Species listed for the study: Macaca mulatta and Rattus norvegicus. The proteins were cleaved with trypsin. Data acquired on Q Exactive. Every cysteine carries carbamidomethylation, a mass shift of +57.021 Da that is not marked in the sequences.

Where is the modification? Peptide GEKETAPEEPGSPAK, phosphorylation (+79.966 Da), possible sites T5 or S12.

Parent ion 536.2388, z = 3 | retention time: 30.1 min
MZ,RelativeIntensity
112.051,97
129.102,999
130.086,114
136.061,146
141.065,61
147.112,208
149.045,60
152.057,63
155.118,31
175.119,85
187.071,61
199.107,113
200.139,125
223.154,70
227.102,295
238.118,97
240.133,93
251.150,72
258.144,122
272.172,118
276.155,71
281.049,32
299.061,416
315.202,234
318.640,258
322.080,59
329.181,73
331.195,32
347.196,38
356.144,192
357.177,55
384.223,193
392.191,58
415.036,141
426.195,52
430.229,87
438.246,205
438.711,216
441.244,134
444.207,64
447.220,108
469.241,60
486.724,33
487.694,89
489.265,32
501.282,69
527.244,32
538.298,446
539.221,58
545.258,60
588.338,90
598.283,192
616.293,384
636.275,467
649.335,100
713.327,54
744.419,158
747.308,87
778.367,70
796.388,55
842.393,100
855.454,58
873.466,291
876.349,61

The location is S12: GEKETAPEEPGS[+79.9663]PAK. Judged by y6 2+ at 318.640, b6 at 616.293 and y6 at 636.275, the fit is to S12 and not to T5.

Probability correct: 99%
Marked peaks: 129.102 (y1-H2O) | 130.086 (y1-NH3) | 147.112 (y1) | 187.071 (b2) | 200.139 (y2-H2O) | 315.202 (y3) | 318.640 (y6 2+) | 322.080 (internal PGS[+79.9663]) | 356.144 (internal PEE) | 357.177 (b7 2+) | 384.223 (y4-H3PO4) | 426.195 (b4-H2O) | 430.229 (internal KETA) | 441.244 (y5-H3PO4) | 444.207 (b4) | 447.220 (y9-H3PO4 2+) | 487.694 (y9-NH3 2+) | 527.244 (b5-H2O) | 538.298 (y6-H3PO4) | 539.221 (y5) | 545.258 (b5) | 598.283 (b6-H2O) | 616.293 (b6) | 636.275 (y6) | 747.308 (y7-H2O) | 796.388 (y8-H3PO4) | 842.393 (b8) | 876.349 (y8-H2O)